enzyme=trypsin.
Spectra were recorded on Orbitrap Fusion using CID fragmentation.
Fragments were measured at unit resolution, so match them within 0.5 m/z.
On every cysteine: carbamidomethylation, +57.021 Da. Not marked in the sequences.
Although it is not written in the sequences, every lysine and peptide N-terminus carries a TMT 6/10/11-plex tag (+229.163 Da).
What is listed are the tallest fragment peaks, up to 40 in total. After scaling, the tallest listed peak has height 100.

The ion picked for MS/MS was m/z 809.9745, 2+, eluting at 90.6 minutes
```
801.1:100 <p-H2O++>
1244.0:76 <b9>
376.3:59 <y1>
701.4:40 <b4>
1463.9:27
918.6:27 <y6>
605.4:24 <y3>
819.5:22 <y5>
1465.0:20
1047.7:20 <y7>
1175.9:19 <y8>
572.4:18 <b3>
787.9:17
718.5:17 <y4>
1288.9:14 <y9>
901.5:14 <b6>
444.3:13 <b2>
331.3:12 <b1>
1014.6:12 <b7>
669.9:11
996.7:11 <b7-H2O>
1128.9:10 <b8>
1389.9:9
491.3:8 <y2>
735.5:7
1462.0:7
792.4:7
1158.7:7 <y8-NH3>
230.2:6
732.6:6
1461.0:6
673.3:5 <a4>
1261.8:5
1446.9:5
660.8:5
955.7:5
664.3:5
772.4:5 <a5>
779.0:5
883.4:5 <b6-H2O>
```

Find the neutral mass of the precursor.
1617.934 Da, where the mass equals 2 times (m/z − 1.00728).

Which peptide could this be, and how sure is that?
TLQEVTLNDK
Chance of being right: 0.99
Also possible: none

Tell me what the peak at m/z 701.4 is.
m/z 701.4, ion b4, the first 4 residues (TLQE), charge 1+.

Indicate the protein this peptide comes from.
SNW/SKI-interacting protein A (PAPYR_106, A0ABQ8UUV9), residues 218 to 227.

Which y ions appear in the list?
y1, y2, y3, y4, y5, y6, y7, y8 and y9.

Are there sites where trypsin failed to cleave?
Missed sites: 0.